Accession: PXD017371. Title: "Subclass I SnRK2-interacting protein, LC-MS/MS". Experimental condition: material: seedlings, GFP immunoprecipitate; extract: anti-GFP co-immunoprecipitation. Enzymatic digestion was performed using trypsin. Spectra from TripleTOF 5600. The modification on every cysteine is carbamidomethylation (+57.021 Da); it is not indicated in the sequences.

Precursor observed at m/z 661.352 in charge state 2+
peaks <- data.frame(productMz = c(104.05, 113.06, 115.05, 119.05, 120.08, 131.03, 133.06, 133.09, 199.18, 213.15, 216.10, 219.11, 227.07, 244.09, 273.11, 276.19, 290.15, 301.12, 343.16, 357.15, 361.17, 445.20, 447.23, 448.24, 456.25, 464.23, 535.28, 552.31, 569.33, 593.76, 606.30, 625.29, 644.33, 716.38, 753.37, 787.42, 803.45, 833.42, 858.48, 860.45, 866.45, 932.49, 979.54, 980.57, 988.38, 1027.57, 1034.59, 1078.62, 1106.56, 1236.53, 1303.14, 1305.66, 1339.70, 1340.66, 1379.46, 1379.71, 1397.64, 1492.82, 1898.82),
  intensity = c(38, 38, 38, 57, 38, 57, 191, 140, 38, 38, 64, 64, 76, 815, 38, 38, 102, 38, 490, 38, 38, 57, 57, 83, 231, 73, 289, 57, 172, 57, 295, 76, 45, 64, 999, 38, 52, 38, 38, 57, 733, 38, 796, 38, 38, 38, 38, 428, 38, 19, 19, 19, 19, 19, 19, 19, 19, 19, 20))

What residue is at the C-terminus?
Arginine, R.

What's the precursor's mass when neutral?
The m/z less the proton mass (1.00728), all multiplied by 2, is 1320.689 Da.

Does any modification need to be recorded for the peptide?
None to report.

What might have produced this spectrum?
DQVLLFAAMASR
Confidence in the match: 0.99

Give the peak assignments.
m/z 104.05: immonium M
m/z 120.08: immonium F
m/z 216.10: a2
m/z 219.11: int(FA)
m/z 227.07: b2-17
m/z 244.09: b2
m/z 290.15: int(FAA)
m/z 343.16: b3
m/z 456.25: b4
m/z 464.23: y4
m/z 552.31: b5-17
m/z 569.33: b5
m/z 606.30: y6
m/z 753.37: y7
m/z 787.42: b7
m/z 858.48: b8
m/z 866.45: y8
m/z 979.54: y9
m/z 1078.62: y10

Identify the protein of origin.
ATPase 2, plasma membrane-type (AHA2, P19456), residues 356 to 367; number of other genes with the same peptide: 4.

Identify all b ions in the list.
b2, b3, b4, b5, b7 and b8.

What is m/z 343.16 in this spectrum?
m/z 343.16 corresponds to b3, i.e. the first 3 residues (DQV), charge 1+.